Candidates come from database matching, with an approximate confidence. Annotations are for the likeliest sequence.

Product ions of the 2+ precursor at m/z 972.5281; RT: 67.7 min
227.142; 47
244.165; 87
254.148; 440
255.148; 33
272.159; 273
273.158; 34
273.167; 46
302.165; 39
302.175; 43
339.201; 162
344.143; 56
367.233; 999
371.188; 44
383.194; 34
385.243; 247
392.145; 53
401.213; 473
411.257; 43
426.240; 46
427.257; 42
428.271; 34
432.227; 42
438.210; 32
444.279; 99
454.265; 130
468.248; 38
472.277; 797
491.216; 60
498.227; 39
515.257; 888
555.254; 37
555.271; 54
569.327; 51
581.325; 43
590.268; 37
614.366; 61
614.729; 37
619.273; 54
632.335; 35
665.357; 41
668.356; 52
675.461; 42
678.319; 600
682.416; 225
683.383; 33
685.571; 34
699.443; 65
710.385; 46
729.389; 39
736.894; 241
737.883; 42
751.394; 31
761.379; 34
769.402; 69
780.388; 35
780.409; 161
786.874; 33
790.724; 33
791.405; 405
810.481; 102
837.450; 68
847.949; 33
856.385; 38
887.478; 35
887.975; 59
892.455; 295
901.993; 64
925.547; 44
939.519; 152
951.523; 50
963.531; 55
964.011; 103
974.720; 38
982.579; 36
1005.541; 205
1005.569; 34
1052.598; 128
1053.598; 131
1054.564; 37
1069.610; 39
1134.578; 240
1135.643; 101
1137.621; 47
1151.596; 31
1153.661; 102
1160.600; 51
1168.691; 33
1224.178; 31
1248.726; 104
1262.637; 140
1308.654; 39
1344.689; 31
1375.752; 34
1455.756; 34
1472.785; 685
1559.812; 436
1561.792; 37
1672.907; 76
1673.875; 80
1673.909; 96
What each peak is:
* 244.17 = a(2)
* 254.15 = b(2)-H2O
* 272.16 = b(2)
* 339.20 = int(PLQ)
* 367.23 = b(3)-H2O
* 385.24 = b(3)
* 401.21 = y(3)
* 454.27 = b(4)-H2O
* 468.25 = int(PLQE)
* 472.28 = b(4)
* 498.23 = y(4)-NH3
* 515.26 = y(4)
* 569.33 = b(5)
* 678.32 = y(5)
* 682.42 = b(6)
* 736.89 = y(12)^2+
* 780.41 = y(13)^2+
* 791.41 = y(6)
* 810.48 = b(7)
* 887.48 = y(15)^2+
* 887.98 = y(15)^2+ isotope
* 892.46 = y(7)
* 939.52 = b(8)
* 963.53 = p-H2O^2+
* 964.01 = p-NH3^2+
* 1005.54 = y(8)
* 1052.60 = b(9)
* 1053.60 = b(9) isotope
* 1134.58 = y(9)
* 1135.64 = b(10)-H2O
* 1153.66 = b(10)
* 1248.73 = b(11)-H2O
* 1262.64 = y(10)
* 1455.76 = y(12)-NH3
* 1472.79 = y(12)
* 1559.81 = y(13)
* 1672.91 = y(14)
* 1673.91 = y(14) isotope
Leading candidate: [Carbamidomethyl]-ITISPLQELTLYNPER (probable)
Formula: C87H142N22O28; Theoretical neutral mass: 1943.0364 Da; Intensity explained: 78%; Backbone bonds with an ion: 13 of 15; Protein: Insulin-like growth factor 2 mRNA-binding protein 3 (IGF2BP3, O00425); Position in protein: 310-325; Observed mass: 1943.042 Da

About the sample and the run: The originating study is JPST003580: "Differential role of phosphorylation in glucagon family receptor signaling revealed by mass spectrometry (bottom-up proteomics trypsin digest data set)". Sample from Homo sapiens. Proteolysis was carried out with trypsin.